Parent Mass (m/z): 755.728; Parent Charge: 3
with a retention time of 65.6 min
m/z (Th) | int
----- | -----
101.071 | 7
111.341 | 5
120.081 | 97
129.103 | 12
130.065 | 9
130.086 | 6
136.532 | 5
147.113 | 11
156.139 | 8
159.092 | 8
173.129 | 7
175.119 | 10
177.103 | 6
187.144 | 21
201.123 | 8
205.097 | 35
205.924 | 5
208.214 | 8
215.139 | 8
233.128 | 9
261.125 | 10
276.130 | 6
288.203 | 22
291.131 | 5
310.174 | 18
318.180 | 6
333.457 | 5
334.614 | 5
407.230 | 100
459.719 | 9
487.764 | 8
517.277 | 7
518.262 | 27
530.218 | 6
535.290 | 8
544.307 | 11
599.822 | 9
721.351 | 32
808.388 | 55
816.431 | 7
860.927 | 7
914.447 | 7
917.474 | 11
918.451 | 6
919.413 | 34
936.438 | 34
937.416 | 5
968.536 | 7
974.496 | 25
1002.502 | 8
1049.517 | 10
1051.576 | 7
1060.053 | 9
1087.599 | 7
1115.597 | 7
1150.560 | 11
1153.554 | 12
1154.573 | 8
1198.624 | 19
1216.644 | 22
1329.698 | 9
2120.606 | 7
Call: FGLNIDRWLTIQSGEQPYK (confidence 0.99)
Chemical formula: C104H157N27O30
Explained intensity: 77%
Bonds covered: 15 of 18
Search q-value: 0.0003
Protein match: NADH dehydrogenase [ubiquinone] iron-sulfur protein 5 (NDUFS5, O43920)
Identified fragments: y1 = 147.113; y2 = 310.174; y3 = 407.230; y4 = 535.290; y6 = 721.351; y7 = 808.388; y8 = 936.438; y9 = 1049.517; y10 = 1150.560; y14^2 = 860.927; y15^2 = 917.474; y16^2 = 974.496; b2 = 205.097; b3 = 318.180; b7 = 816.431; b8 = 1002.502; b9 = 1115.597; b10 = 1216.644; y1-18 = 129.103; y1-17 = 130.086; y4-18 = 517.277; y4-17 = 518.262; y8-17 = 919.413; y8-18^2 = 459.719; b10-18 = 1198.624; b10-18^2 = 599.822; a2 = 177.103; a9 = 1087.599; int(LT-28) = 187.144; int(LT) = 215.139; int(PY-28) = 233.128; int(PY) = 261.125; imm. Q = 101.071; imm. F = 120.081; imm. W = 159.092

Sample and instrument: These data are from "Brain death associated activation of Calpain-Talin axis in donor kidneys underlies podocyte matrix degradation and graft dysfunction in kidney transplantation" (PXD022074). The sample was obtained from Homo sapiens. Proteolysis: trypsin. Instrument | Q Exactive HF.